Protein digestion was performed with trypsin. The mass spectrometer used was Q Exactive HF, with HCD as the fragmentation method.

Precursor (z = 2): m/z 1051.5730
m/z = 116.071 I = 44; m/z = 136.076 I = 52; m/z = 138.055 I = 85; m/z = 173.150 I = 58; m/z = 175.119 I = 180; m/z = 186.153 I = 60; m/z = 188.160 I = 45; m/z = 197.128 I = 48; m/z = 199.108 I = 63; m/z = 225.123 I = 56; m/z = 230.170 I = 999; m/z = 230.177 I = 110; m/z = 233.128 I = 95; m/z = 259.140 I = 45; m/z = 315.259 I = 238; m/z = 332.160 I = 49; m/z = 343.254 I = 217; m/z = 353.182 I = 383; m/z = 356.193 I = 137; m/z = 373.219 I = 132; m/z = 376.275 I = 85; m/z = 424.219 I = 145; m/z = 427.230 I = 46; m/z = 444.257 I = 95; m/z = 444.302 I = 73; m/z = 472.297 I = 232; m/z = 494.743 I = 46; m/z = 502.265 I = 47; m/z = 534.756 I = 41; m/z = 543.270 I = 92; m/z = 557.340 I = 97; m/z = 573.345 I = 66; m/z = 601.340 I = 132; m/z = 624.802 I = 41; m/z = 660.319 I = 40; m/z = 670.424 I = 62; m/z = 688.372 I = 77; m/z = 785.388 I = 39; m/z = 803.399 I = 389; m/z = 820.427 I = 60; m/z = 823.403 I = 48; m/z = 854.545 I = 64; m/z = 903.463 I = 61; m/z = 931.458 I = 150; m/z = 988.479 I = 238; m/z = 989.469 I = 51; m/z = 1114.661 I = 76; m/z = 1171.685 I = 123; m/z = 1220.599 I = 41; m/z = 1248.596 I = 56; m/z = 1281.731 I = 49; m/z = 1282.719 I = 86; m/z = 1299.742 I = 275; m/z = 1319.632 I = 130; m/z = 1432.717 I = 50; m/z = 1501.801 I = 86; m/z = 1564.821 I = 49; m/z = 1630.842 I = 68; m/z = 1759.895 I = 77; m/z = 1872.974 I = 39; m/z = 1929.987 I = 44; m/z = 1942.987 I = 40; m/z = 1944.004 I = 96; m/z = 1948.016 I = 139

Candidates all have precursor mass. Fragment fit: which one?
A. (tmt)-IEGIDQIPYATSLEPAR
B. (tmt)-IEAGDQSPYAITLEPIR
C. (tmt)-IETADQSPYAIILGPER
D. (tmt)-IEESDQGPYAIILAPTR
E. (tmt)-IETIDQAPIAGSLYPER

(D)
b and y ions matched in the spectrum: 5 for A, 5 for B, 6 for C, 22 for D and 7 for E.

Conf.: 0.99
Peak annotations:
mz,ion
175.119,y1
373.219,y3
444.257,y4
557.340,y5
670.424,y6
854.545,y8
1114.661,y10
1171.685,y11
1299.742,y12
1501.801,y14
1630.842,y15
1759.895,y16
343.254,b1
472.297,b2
601.340,b3
688.372,b4
803.399,b5
931.458,b6
988.479,b7
1248.596,b9
1319.632,b10
1432.717,b11
259.140,y2-NH3
356.193,y3-NH3
427.230,y4-NH3
1281.731,y12-H2O
1282.719,y12-NH3
785.388,b5-H2O
315.259,a1
444.302,a2
573.345,a3
903.463,a6
1220.599,a9
199.108,int(PT)
332.160,int(PYA)
136.076,imm(Y)
230.170,whole tag